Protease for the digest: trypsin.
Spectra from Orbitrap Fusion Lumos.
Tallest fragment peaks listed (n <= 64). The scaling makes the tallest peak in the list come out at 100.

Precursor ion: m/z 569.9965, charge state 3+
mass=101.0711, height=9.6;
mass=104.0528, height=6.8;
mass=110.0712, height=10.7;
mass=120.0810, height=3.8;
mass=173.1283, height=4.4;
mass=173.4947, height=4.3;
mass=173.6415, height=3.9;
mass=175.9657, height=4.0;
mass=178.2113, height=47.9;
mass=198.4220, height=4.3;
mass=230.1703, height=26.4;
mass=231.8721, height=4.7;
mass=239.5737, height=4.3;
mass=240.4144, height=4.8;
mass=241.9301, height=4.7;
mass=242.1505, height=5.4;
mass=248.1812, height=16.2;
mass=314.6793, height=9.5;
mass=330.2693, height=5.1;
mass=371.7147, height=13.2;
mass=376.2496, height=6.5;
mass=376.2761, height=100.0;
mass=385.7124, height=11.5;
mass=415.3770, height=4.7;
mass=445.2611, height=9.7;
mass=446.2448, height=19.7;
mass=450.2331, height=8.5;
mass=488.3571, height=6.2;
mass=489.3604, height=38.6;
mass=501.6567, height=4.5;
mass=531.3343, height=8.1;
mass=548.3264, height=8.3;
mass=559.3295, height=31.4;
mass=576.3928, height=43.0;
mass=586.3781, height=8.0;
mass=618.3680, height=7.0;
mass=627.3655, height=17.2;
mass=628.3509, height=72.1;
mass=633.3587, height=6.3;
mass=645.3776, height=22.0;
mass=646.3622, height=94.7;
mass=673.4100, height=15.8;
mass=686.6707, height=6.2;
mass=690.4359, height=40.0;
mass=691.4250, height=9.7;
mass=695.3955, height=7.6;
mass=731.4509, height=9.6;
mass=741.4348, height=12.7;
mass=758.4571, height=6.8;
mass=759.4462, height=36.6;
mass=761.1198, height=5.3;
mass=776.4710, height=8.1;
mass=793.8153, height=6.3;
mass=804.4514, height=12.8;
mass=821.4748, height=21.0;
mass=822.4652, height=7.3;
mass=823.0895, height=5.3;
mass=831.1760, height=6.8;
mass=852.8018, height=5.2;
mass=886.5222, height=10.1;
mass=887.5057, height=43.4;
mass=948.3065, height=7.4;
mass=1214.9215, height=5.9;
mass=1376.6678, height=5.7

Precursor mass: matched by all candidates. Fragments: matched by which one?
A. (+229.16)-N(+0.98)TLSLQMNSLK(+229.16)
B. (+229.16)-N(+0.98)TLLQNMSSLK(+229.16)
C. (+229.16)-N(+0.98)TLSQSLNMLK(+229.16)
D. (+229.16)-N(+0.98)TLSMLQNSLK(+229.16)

Pick A, (+229.16)-N(+0.98)TLSLQMNSLK(+229.16). Matched b and y ions per candidate: 10 for A, 5 for B, 5 for C and 7 for D.

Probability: 0.98
What each peak is:
101.0711	immonium Q
104.0528	immonium M
230.1703	intact tag
242.1505	int LQ
376.2761	y1
446.2448	b2
489.3604	y2
531.3343	a3
559.3295	b3
576.3928	y3
618.3680	a4
628.3509	b4-H2O
646.3622	b4
673.4100	y4-NH3
690.4359	y4
731.4509	a5
741.4348	b5-H2O
759.4462	b5
804.4514	y5-NH3
821.4748	y5
887.5057	b6